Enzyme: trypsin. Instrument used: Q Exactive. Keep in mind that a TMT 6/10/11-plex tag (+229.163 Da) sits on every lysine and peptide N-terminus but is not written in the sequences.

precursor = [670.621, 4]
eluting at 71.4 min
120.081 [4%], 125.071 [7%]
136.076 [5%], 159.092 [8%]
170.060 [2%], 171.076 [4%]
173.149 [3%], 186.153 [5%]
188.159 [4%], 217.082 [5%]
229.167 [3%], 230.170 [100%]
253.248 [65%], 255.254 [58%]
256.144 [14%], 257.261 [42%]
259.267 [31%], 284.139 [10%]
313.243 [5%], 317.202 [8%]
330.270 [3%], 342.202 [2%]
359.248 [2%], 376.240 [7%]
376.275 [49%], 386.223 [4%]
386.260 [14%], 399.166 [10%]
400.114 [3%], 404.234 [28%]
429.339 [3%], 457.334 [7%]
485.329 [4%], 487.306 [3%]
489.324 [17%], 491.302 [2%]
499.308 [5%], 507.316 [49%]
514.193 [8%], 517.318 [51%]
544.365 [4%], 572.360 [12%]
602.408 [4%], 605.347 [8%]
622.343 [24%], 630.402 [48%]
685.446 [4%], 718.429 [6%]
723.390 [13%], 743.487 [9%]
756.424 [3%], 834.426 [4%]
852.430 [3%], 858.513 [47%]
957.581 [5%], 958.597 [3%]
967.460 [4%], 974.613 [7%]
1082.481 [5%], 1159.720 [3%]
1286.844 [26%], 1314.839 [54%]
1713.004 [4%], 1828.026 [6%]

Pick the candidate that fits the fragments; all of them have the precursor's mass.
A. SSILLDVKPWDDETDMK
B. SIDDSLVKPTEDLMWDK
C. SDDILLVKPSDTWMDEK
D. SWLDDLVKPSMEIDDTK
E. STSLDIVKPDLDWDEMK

A.

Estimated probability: 0.99
Peak identities:
230.170 → cleaved tag
1314.839 → b8
517.318 → b3
376.275 → y1
507.316 → y2
630.402 → b4
858.513 → b6
404.234 → b2
1286.844 → a8
622.343 → y3
489.324 → a3
256.144 → int PW-CO
723.390 → y4
572.360 → int DVK
284.139 → int PW
399.166 → int PWD
743.487 → b5
317.202 → b1
514.193 → int PWDD
159.092 → Imm-W
376.240 → a2
457.334 → int VK
1828.026 → b12
957.581 → b7
217.082 → int TD
1082.481 → y7
499.308 → b3-H2O
685.446 → int LDVK
834.426 → y5-H2O
602.408 → a4
1713.004 → b11
967.460 → y6
386.223 → b2-H2O
852.430 → y5
756.424 → int KPWD
429.339 → int VK-CO
342.202 → int LLD
359.248 → y1-NH3